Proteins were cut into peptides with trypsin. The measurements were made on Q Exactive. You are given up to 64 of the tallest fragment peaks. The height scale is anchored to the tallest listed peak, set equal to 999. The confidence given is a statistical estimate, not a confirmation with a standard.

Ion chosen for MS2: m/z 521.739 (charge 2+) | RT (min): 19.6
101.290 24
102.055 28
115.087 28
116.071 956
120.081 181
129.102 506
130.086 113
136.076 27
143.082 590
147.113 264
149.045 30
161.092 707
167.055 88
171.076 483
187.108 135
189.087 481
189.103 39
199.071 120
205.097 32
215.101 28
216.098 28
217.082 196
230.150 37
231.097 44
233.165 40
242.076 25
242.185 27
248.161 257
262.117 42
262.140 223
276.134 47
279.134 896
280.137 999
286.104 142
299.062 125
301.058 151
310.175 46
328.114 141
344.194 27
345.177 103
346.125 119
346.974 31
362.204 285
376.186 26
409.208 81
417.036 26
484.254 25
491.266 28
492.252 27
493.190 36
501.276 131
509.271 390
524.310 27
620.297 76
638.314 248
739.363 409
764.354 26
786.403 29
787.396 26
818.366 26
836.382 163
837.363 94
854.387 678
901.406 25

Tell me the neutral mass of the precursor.
Multiplying (m/z − 1.00728) by 2 gives a neutral mass of 1041.463 Da.

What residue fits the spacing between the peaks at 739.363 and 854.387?
The spacing of 115.024 matches aspartate (D), whose residue mass is 115.027.

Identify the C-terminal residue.
That is lysine (K).

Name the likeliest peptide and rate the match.
STDTEFNTK
Conf.: 99%
Not ruled out: -

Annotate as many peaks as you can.
147.113 (y1), 248.161 (y2), 362.204 (y3), 509.271 (y4), 638.314 (y5), 739.363 (y6), 854.387 (y7), 189.087 (b2), 129.102 (y1-H2O), 130.086 (y1-NH3), 230.150 (y2-H2O), 344.194 (y3-H2O), 345.177 (y3-NH3), 491.266 (y4-H2O), 620.297 (y5-H2O), 836.382 (y7-H2O), 837.363 (y7-NH3), 171.076 (b2-H2O), 286.104 (b3-H2O), 161.092 (a2), 199.071 (internal-TD-H2O), 216.098 (internal-NT), 217.082 (internal-TD), 231.097 (internal-TE), 262.117 (internal-FN), 328.114 (internal-DTE-H2O), 346.125 (internal-DTE), 493.190 (internal-DTEF), 102.055 (imm. E), 120.081 (imm. F)

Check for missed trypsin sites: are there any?
No, none.

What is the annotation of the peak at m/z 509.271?
That peak, m/z 509.271, is y4: the last 4 residues (FNTK), charge 1+.

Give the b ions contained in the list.
b2.